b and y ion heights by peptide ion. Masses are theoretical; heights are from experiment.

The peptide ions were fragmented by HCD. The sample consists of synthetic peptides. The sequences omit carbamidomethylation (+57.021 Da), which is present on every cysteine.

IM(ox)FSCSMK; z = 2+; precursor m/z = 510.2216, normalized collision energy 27
[
147.113	0.069 "y1"
261.127	0.193 "b2"
278.153	0.013 "y2"
365.185	0.021 "y3"
408.195	0.011 "b3"
453.680	0.131 "y7 2+"
495.227	0.006 "b4"
525.216	0.044 "y4"
612.248	0.170 "y5"
759.316	1.000 "y6"
906.352	0.334 "y7"
]

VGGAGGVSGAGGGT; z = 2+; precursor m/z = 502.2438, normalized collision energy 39
[
120.066	1.000 "y1"
157.097	0.504 "b2"
177.087	0.415 "y2"
214.119	0.941 "b3"
234.108	0.017 "y3"
285.156	0.160 "b4"
291.130	0.099 "y4"
342.177	0.095 "b5"
362.167	0.038 "y5"
399.199	0.338 "b6"
419.188	0.052 "y6"
498.267	0.041 "b7"
506.221	0.064 "y7"
585.299	0.017 "b8"
642.321	0.134 "b9"
662.310	0.011 "y9"
713.358	0.012 "b10"
]

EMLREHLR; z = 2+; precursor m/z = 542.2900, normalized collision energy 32
[
175.119	1.000 "y1"
261.090	0.114 "b2"
288.203	0.124 "y2"
355.706	0.036 "y5 2+"
398.692	0.094 "b6 2+"
412.248	0.058 "y6 2+"
425.262	0.285 "y3"
455.234	0.076 "b7 2+"
477.769	0.465 "y7 2+"
530.276	0.092 "b4"
554.305	0.260 "y4"
659.318	0.156 "b5"
796.377	0.233 "b6"
909.461	0.384 "b7"
]

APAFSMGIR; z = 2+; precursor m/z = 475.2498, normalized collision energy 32
[
169.097	0.497 "b2"
175.119	1.000 "y1"
240.134	0.153 "b3"
345.224	0.090 "y3"
387.203	0.026 "b4"
439.731	0.456 "y8 2+"
476.265	0.089 "y4"
563.297	0.499 "y5"
710.365	0.799 "y6"
781.403	0.982 "y7"
878.455	0.115 "y8"
]

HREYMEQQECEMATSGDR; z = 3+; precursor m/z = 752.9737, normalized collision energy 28
[
175.119	0.162 "y1"
290.146	0.033 "y2"
293.640	0.015 "b4 2+"
294.167	0.097 "b2"
347.167	0.148 "y3"
359.160	0.053 "b5 2+"
423.210	0.059 "b3"
423.682	0.180 "b6 2+"
434.199	0.372 "y4"
487.711	0.483 "b7 2+"
513.703	0.129 "y9 2+"
535.247	0.714 "y5"
551.740	0.822 "b8 2+"
578.224	0.037 "y10 2+"
586.273	0.122 "b4"
606.284	0.940 "y6"
616.262	1.000 "b9 2+"
642.253	0.082 "y11 2+"
696.277	0.478 "b10 2+"
706.282	0.073 "y12 2+"
717.314	0.218 "b5"
737.325	0.816 "y7"
760.798	0.948 "b11 2+"
826.319	0.495 "b12 2+"
846.356	0.405 "b6"
861.837	0.368 "b13 2+"
866.367	0.582 "y8"
912.361	0.136 "b14 2+"
974.415	0.404 "b7"
1026.398	0.796 "y9"
1041.901	0.048 "b17 2+"
1060.427	0.066 "y17 2+"
1102.474	0.183 "b8"
1155.441	0.442 "y10"
1231.516	0.164 "b9"
1283.499	0.153 "y11"
1520.589	0.019 "b11"
]

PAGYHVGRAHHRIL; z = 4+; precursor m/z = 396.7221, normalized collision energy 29
[
132.102	0.090 "y1"
226.119	0.052 "b3"
263.624	0.148 "b5 2+"
269.677	0.059 "y4 2+"
399.236	0.565 "y10 3+"
401.287	0.069 "y3"
451.775	0.080 "y7 2+"
453.590	0.112 "y11 3+"
472.597	0.288 "y12 3+"
480.286	0.787 "y8 2+"
496.276	0.775 "y13 3+"
529.820	1.000 "y9 2+"
538.346	0.114 "y4"
598.350	0.482 "y10 2+"
708.392	0.114 "y12 2+"
]